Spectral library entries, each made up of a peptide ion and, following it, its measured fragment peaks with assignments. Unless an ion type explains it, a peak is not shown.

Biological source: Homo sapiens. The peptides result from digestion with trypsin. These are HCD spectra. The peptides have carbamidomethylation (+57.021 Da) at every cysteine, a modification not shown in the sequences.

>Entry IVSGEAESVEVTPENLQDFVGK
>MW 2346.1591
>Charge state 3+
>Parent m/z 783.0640
Product m/z|relative abundance|annotation
173.129|70|VT-CO internal
185.165|470|a2
187.108|77|y2-NH3
199.108|138|TP internal
201.088|97|EA internal
201.124|107|VT internal
204.135|265|y2
213.160|246|b2
227.103|145|PE internal
229.119|95|VE internal
244.093|66|EN internal
274.103|75|SGE internal
303.203|79|y3
341.146|159|PEN internal
345.140|79|SGEA internal
450.272|111|y4
454.235|68|PENL internal
565.297|177|y5
573.794|423|y10++
582.292|93|PENLQ internal
686.339|84|b7
693.360|166|y6
697.318|163|PENLQD internal
755.357|142|b8-H2O
773.372|118|b8
806.445|94|y7
854.424|97|b9-H2O
872.443|89|b9
920.488|245|y8
983.469|111|b10-H2O
1001.483|234|b10
1049.531|134|y9
1129.562|85|y10-NH3
1146.582|999|y10
1247.633|202|y11
ID confidence: 0.99

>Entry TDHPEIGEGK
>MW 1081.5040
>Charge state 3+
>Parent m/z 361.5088
Product m/z|relative abundance|annotation
84.045|494|immonium E-H2O
84.082|466|immonium K-NH3
86.097|999|immonium L/I
88.040|38|immonium D
101.108|52|immonium K
102.056|158|immonium E
110.072|628|immonium H
129.103|587|y1-H2O
130.087|240|y1-NH3
147.113|445|y1
159.077|48|GE-CO internal
171.113|36|IG internal
186.124|160|y2-H2O
187.072|115|GE internal
187.108|99|y2-NH3
199.108|111|PE-CO internal
204.135|661|y2
225.099|182|DH-CO internal
227.103|208|PE internal
235.120|76|HP internal
253.094|655|DH internal
315.166|148|y3-H2O
333.173|80|y3
336.130|168|b3-H2O
340.189|42|PEI internal
346.152|49|HPE-H2O internal
354.141|214|b3
364.163|39|HPE internal
365.196|74|y7++
390.199|439|y4
451.192|76|b4
479.189|39|DHPE internal
491.236|43|y9++
503.284|191|y5
526.252|48|PEIGE internal
552.240|50|a5
562.227|110|b5-H2O
580.236|197|b5
614.318|44|y6-H2O
632.323|68|y6
729.379|338|y7
ID confidence: 0.99

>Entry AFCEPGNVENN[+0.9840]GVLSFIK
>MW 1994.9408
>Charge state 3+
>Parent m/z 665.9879
Product m/z|relative abundance|annotation
147.113|488|y1
191.119|735|a2
201.124|234|LS internal
219.114|410|b2
229.119|180|VE internal
260.198|286|y2
269.125|724|PGN internal
290.081|519|CE internal
368.195|336|PGNV internal
379.144|431|b3
407.266|281|y3
494.299|697|y4
508.187|349|b4
607.384|768|y5
706.454|206|y6
744.891|237|y14++
763.476|708|y7
776.304|575|b7
875.368|162|b8
878.503|710|y8
992.545|999|y9
1103.576|160|y10-H2O
1104.574|206|y10-H2O isotope
1121.590|396|y10
ID confidence: 0.99